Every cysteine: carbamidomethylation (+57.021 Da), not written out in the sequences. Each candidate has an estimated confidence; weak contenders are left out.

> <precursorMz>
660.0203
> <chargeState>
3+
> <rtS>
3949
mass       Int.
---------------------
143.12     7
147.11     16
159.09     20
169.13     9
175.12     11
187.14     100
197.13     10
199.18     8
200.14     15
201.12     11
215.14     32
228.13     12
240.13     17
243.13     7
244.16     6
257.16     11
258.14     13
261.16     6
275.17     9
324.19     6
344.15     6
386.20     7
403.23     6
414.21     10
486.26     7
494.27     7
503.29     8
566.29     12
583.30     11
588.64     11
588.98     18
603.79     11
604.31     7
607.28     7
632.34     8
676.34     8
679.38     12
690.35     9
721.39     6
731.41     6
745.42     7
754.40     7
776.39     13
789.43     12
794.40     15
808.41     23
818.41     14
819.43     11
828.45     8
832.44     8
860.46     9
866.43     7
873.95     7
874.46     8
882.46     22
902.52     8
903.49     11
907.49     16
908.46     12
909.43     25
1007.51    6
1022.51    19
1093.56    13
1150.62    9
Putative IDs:
  TLKEEVQKLDDLYQQK (confident)
Modifications: none | Intensity explained: 53% | Bond coverage: 11 of 15 | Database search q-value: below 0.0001 | Taxon: Homo sapiens | Measured neutral mass: 1977.039 Da | Order not shown by the fragments: T1-L2, E4-Q7
Fragment ions: 147.11 = y1 +K; 275.17 = y2 +Q; 403.23 = y3 +Q; 566.29 = y4 +Y; 679.38 = y5 +L; 794.40 = y6 +D; 909.43 = y7 +D; 1022.51 = y8 +L; 1150.62 = y9 +K; 818.41 = y13^2+; 882.46 = y14^2+ +K; 588.64 = y14^3+; 215.14 = b2 +TL; 828.45 = b7; 257.16 = y2-18; 258.14 = y2-17; 386.20 = y3-17; 873.95 = y14-17^2+; 197.13 = b2-18; 583.30 = b5-18; 187.14 = a2; 200.14 = int(VQ-28); 228.13 = int(VQ); 344.15 = int(LDD); 588.98 = y14^3+ iso1

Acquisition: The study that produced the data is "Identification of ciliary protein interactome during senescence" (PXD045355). Sampled organism(s): Homo sapiens. Sample details: strain: RPTEC/TERT1; material: renal proximal tubular epithelial cells; genotype: APEX2 only; extract: streptavidin enrichment of biotinylated proteins. Protease: trypsin. Measurements were performed with Q Exactive as the instrument.